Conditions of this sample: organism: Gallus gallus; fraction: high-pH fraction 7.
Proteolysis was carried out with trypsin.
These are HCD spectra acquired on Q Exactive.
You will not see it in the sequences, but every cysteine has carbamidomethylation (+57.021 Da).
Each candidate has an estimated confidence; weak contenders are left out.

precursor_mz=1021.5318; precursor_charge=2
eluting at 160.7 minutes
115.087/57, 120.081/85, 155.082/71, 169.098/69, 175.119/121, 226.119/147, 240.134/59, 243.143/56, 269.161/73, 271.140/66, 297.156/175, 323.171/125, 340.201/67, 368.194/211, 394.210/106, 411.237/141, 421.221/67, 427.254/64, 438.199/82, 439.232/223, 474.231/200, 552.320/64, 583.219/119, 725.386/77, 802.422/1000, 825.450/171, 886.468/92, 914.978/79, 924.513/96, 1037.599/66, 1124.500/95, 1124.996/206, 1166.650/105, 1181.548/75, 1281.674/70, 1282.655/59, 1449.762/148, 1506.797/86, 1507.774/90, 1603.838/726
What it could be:
* AAAGPAPGPADELVSSVTLYR (almost certain)
Modified residues: none | Chemical formula: C90H144N24O30 | Theoretical neutral mass: 2041.0480 Da | Precursor error: +0.5 ppm | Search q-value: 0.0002 | Protein: Endoplasmic reticulum transmembrane helix translocase (ATP13A1, A0A8V0XGA8) | Organism: Gallus gallus | Cleavage: one end was not made by the enzyme
Fragment assignments: [(115.087, "a2"), (155.082, "int GP"), (169.098, "int PA"), (175.119, "y1"), (226.119, "int AGP"), (271.140, "b4"), (297.156, "int AAGP"), (323.171, "int GPAP"), (340.201, "a5"), (368.194, "b5"), (411.237, "a6"), (421.221, "b6-H2O"), (438.199, "int PGPAD"), (439.232, "b6"), (552.320, "y4"), (725.386, "y13++"), (802.422, "y15++"), (825.450, "y7"), (886.468, "y17++"), (914.978, "y18++"), (924.513, "y8"), (1037.599, "y9"), (1166.650, "y10"), (1281.674, "y11"), (1449.762, "y13"), (1506.797, "y14"), (1603.838, "y15")]